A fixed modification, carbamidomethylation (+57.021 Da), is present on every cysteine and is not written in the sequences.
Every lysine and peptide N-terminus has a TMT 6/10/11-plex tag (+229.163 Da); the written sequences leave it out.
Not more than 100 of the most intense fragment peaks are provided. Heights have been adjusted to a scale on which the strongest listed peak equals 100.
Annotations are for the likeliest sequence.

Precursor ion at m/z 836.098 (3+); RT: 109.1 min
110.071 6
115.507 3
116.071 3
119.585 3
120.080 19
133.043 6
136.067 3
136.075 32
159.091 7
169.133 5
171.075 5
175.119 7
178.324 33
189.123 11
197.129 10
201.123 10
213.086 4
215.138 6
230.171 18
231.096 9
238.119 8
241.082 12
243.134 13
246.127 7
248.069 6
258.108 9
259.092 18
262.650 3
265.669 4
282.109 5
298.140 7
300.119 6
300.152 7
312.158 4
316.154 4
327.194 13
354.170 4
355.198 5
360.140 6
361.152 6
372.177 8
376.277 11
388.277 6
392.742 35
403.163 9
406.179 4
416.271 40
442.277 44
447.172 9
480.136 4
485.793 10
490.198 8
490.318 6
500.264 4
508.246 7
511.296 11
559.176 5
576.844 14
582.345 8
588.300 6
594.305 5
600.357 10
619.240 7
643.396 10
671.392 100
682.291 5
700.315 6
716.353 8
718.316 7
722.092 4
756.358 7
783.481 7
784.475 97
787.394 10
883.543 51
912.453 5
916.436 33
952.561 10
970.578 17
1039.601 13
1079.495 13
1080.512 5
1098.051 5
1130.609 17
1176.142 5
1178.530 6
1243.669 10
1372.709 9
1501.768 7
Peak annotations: 189.123 -> y2, 416.271 -> b2, 600.357 -> b4, 671.392 -> b5, 784.475 -> b6, 883.543 -> b7, 970.578 -> b8, 1130.609 -> b9, 1243.669 -> b10, 1372.709 -> b11, 1501.768 -> b12, 300.152 -> y3-H2O, 582.345 -> b4-H2O, 952.561 -> b8-H2O, 388.277 -> a2, 643.396 -> a5, 355.198 -> int VPSA, 360.140 -> int TEE, 361.152 -> int SCL, 372.177 -> int LEE, 403.163 -> int CLE, 447.172 -> int STEE, 490.198 -> int SCLE, 133.043 -> C(cam) immonium, 230.171 -> intact tag
Top candidate: SVPSAIVSCLEEVSALSTEELG, firm, 99%
Modifications: only the fixed ones
Formula: C104[13C]4H181N24[15N]O40S
Calculated monoisotopic mass: 2505.2723 Da
Share of listed intensity explained: 45%
Cleavages seen: 11 of 21
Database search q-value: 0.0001
Protein match: Little elongation complex subunit 1 (ICE1, Q9Y2F5)
Organism: Homo sapiens
Measured neutral mass: 2505.272 Da
Order not fixed by the main ion series: S1-V2, P3-S4, V13-E20, L21-G22

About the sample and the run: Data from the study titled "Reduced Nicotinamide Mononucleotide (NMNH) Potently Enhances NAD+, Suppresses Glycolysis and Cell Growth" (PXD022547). The sample material stems from Homo sapiens. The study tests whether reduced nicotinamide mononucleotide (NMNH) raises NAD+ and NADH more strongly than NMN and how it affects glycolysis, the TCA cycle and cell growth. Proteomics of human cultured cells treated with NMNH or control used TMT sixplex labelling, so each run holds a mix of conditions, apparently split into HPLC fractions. Sample conditions: material: cultured cells. The protein sample was treated with trypsin for digestion. Acquired on Orbitrap Fusion Lumos with HCD.